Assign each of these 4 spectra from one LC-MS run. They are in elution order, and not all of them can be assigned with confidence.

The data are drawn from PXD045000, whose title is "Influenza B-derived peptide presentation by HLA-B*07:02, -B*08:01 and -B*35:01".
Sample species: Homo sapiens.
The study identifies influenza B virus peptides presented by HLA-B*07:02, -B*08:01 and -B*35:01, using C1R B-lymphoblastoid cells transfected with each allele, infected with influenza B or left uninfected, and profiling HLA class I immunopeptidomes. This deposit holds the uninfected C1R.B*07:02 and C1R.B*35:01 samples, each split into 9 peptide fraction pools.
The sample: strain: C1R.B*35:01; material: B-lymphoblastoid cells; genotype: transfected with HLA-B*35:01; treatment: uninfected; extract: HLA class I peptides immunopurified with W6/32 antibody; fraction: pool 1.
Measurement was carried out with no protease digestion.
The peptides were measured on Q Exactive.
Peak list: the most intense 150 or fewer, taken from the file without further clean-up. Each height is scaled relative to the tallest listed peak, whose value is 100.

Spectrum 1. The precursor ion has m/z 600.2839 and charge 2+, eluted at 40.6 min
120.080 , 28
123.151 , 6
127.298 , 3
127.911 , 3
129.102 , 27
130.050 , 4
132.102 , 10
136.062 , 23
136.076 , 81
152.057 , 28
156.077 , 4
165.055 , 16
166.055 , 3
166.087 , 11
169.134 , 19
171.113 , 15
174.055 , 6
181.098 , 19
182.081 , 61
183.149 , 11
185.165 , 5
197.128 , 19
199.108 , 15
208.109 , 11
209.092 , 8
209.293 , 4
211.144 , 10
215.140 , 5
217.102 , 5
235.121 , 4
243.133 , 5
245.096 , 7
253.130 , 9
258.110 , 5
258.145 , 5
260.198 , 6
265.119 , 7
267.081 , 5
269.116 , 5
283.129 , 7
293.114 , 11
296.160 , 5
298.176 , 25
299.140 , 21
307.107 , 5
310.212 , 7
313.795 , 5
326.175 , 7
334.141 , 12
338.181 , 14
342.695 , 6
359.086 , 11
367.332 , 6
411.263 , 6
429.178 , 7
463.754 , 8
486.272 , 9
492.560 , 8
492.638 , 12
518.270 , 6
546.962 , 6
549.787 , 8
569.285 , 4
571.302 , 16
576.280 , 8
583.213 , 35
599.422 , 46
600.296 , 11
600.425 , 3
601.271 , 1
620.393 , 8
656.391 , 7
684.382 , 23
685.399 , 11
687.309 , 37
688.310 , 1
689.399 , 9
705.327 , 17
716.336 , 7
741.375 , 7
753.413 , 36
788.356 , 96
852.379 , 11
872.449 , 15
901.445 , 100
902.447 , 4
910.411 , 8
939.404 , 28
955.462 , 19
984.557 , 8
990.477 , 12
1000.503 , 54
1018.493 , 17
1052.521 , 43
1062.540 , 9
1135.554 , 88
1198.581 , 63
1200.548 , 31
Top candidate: not identified

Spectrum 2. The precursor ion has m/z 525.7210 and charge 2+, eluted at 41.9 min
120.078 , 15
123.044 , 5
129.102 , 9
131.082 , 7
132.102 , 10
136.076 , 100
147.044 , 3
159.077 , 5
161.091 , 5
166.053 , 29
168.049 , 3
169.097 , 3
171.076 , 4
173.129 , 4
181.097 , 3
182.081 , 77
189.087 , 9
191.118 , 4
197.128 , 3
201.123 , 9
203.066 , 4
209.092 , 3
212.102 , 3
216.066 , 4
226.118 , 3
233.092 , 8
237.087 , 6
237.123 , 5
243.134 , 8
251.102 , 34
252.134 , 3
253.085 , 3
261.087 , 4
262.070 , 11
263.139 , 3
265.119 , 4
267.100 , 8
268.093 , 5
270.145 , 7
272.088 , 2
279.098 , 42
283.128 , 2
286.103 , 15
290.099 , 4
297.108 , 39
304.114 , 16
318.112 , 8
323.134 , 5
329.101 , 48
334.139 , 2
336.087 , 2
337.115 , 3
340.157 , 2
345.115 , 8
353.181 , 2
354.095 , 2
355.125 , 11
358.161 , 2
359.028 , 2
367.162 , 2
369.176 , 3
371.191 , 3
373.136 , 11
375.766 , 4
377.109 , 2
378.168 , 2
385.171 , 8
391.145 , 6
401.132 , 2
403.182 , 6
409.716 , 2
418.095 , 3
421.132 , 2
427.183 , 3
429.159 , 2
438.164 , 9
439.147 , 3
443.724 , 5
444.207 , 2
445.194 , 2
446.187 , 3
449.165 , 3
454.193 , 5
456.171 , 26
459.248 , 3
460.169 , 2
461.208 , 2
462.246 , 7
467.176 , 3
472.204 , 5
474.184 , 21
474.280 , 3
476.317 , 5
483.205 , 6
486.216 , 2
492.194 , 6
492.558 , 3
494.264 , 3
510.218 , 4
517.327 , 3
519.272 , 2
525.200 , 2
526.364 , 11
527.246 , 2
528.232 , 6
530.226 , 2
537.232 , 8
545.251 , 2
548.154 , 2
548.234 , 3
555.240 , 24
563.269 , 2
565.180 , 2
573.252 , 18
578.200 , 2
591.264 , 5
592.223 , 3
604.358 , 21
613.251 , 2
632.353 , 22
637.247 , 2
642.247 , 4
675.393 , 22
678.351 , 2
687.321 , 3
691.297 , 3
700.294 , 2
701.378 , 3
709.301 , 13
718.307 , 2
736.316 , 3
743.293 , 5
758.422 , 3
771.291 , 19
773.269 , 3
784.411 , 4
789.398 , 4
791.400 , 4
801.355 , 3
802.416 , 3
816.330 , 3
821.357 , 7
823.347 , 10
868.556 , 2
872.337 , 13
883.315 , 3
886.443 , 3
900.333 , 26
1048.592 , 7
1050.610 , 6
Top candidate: TSDSTVYDY (prob. 0.98)
Assignments: 136.076 imm(Y); 161.091 a2; 171.076 b2-H2O; 182.081 y1; 189.087 b2; 272.088 internal SDS-H2O; 279.098 y2-H2O; 286.103 b3-H2O; 290.099 internal SDS; 297.108 y2; 304.114 b3; 373.136 b4-H2O; 378.168 internal VYD; 391.145 b4; 403.182 internal DSTV; 460.169 y3; 474.184 b5-H2O; 492.194 b5; 563.269 a6; 573.252 b6-H2O; 591.264 b6; 736.316 b7-H2O

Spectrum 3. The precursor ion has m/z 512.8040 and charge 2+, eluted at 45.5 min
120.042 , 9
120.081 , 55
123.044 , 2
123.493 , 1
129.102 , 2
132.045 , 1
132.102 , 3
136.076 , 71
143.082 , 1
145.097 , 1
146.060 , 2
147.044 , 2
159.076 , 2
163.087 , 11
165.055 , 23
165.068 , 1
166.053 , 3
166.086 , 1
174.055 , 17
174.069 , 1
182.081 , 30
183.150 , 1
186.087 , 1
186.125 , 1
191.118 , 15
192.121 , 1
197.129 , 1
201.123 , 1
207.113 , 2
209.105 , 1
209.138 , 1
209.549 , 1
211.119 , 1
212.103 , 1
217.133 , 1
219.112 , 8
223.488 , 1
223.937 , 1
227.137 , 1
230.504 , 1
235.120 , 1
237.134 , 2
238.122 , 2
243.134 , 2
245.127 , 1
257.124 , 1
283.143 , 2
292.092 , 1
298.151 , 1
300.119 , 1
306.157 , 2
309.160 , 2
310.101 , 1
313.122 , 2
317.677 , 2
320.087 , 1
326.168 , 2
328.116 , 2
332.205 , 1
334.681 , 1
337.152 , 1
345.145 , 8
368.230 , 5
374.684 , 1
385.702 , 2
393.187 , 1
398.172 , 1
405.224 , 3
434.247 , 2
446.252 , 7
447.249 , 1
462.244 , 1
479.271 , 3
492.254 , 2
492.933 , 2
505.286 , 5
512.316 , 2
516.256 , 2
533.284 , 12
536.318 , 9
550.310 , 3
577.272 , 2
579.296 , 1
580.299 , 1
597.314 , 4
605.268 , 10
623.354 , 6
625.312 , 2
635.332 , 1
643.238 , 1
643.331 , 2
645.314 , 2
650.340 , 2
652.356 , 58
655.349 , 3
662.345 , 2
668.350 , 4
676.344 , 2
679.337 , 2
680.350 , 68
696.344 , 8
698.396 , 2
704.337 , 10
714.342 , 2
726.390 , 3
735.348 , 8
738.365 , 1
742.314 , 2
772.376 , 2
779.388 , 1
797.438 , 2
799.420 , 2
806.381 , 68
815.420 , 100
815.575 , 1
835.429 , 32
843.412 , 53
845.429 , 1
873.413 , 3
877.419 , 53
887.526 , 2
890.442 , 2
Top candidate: unidentified
Part of the spectrum fits: FAARSFYY (2+), giving 182.081 y1; 219.112 b2; 345.145 y2; 446.252 b4; 533.284 b5; 680.350 b6; 735.348 y5; 806.381 y6; 843.412 b7; 877.419 y7

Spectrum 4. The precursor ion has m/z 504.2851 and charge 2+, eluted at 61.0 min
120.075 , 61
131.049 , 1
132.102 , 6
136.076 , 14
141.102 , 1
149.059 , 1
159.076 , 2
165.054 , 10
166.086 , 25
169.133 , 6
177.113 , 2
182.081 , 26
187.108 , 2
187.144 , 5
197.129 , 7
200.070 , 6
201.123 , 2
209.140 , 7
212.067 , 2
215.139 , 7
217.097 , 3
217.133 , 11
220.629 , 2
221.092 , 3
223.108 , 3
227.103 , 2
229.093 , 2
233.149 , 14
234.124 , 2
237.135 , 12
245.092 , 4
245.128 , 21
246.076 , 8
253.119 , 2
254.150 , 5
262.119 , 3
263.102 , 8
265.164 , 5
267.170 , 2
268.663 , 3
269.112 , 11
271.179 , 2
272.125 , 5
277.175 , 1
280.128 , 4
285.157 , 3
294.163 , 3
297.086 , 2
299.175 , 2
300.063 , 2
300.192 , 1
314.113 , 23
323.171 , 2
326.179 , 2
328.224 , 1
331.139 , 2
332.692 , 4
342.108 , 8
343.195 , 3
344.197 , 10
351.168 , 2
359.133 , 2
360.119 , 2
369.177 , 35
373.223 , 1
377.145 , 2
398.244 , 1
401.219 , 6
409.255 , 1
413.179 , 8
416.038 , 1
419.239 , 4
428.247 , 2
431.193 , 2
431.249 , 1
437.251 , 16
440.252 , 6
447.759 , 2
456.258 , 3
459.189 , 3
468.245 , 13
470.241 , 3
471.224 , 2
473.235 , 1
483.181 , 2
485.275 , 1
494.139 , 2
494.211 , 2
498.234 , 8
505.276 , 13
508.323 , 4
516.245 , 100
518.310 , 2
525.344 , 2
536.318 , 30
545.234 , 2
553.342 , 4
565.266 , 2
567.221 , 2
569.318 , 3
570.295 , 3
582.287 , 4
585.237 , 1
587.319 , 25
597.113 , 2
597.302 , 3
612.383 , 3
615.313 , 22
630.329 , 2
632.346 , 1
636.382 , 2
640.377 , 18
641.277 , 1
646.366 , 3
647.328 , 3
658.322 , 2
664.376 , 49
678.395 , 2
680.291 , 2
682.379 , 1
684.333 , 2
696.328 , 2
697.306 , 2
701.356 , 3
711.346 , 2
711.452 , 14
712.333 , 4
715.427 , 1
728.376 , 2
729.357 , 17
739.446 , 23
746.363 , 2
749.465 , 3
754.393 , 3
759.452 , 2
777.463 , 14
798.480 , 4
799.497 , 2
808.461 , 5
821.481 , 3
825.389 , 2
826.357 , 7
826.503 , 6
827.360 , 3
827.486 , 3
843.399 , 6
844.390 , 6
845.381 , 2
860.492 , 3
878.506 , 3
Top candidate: FPVATMKTL (prob. 0.70)
Assignments: 132.102 y1; 215.139 y2-H2O; 217.133 a2; 233.149 y2; 245.128 b2; 332.692 y6++; 344.197 b3; 373.223 y7-H2O++; 646.366 y6-H2O; 647.328 b6; 664.376 y6; 860.492 y8